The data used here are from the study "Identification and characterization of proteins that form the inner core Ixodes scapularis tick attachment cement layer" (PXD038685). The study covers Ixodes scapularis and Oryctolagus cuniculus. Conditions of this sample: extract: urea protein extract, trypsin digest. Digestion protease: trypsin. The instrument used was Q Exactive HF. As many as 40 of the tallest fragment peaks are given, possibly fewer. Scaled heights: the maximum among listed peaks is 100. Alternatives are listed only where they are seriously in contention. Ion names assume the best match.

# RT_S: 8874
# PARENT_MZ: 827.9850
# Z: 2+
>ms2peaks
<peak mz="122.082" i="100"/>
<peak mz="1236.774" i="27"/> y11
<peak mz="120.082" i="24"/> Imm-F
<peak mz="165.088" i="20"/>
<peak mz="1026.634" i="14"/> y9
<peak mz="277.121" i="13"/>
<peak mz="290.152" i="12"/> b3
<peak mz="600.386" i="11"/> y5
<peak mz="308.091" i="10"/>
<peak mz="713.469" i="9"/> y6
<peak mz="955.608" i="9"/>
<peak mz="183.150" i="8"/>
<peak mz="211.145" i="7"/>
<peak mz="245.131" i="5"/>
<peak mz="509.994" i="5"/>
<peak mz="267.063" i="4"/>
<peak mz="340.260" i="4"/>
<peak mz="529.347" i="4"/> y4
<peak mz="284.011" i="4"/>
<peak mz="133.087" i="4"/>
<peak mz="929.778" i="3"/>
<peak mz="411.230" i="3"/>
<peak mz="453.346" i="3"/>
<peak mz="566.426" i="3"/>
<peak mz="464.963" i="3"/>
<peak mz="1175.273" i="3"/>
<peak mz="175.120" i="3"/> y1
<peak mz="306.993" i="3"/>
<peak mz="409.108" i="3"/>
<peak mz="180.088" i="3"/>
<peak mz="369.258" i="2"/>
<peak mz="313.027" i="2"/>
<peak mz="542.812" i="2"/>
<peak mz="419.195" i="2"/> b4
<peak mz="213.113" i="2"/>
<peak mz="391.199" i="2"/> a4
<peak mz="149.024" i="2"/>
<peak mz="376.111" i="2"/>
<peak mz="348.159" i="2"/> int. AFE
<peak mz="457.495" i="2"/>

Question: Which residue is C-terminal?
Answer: Arginine [R].

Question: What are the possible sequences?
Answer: AAFEPLAELLAQLLR - 99%